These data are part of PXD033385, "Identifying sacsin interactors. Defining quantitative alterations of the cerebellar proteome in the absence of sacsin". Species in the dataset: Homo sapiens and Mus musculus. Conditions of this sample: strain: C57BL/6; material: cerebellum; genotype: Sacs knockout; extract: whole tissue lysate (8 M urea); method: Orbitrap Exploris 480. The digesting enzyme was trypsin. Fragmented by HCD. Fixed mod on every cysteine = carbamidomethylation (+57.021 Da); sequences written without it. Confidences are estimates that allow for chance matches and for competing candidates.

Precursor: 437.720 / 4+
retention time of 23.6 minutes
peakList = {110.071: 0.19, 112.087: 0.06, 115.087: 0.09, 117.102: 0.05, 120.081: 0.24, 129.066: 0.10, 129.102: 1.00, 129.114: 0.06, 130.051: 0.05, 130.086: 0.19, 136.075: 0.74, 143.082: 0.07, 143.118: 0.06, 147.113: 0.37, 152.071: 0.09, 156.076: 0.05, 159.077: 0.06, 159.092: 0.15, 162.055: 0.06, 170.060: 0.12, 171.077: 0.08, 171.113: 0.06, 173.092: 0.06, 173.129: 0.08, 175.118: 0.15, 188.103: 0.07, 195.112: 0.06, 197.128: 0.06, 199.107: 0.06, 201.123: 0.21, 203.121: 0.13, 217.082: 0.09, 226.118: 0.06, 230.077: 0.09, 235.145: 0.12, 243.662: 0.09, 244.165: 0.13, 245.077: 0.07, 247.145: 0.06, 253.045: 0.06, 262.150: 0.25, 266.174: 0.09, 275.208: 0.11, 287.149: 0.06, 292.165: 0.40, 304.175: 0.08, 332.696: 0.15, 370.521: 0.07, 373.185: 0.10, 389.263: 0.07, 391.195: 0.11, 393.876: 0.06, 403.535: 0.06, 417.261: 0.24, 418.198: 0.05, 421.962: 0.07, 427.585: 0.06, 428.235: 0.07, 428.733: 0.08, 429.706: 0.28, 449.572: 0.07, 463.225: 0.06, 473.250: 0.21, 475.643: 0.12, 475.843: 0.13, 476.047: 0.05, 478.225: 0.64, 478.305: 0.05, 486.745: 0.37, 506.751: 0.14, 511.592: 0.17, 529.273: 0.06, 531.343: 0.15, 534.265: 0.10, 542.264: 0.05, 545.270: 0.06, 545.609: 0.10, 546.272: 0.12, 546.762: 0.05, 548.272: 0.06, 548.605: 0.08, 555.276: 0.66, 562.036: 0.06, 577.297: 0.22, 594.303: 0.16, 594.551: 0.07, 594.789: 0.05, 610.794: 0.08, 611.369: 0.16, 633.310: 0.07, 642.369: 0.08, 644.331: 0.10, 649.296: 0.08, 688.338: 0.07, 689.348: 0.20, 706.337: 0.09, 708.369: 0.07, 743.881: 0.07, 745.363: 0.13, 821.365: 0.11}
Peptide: NTDAVRAAKDEVSESR [confident, 99%]
PTMs: none | Formula: C69H118N24O29 | Monoisotopic mass: 1746.8497 Da | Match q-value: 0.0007 | Neutral mass: 1746.851 Da | Order not shown by the fragments: V5-R6, A7-K9
Fragment annotation: y4 at 478.225; y2 at 262.150; y5 at 577.297; y13³⁺ at 473.250; y14³⁺ at 511.592; y1 at 175.118; y10²⁺ at 546.272; y3 at 391.195; y7 at 821.365; y15³⁺ 13C at 545.609; y3-H2O at 373.185; y6 at 706.337; y12³⁺ at 449.572; a2 at 188.103; y6-H2O at 688.338; y15³⁺ at 545.270; immonium R at 129.114; immonium R-NH3 at 112.087